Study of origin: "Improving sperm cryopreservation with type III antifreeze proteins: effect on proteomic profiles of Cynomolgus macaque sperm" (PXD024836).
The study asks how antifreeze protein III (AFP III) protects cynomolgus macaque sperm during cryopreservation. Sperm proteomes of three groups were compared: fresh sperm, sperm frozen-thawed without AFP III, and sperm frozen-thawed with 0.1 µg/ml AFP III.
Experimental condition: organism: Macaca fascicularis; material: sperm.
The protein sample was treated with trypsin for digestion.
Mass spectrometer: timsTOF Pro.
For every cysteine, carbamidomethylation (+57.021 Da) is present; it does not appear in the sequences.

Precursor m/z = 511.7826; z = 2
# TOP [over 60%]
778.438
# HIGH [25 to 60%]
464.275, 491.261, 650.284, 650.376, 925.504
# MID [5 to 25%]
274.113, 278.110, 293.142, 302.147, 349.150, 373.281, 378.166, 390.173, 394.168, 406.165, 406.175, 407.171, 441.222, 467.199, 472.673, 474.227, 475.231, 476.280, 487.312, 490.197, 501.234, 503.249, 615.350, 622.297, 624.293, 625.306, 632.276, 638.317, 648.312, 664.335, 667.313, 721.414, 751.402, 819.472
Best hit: PFGAYGGLLK 0.99
Precursor error: -8.8 ppm; Explained intensity: 49%; Bond coverage: 6 of 9; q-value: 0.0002; Observed mass: 1021.551 Da; Cleavage: one end was not made by the enzyme; Order not fixed by the main ion series: L8-K10
What each peak is: 778.438 = y8, 925.504 = y9, 650.284 = b7, 650.376 = y6, 278.110 = internal YGG, 721.414 = y7, 487.312 = y5, 302.147 = b3, 349.150 = internal GAYG, 632.276 = b7-H2O, 373.281 = y3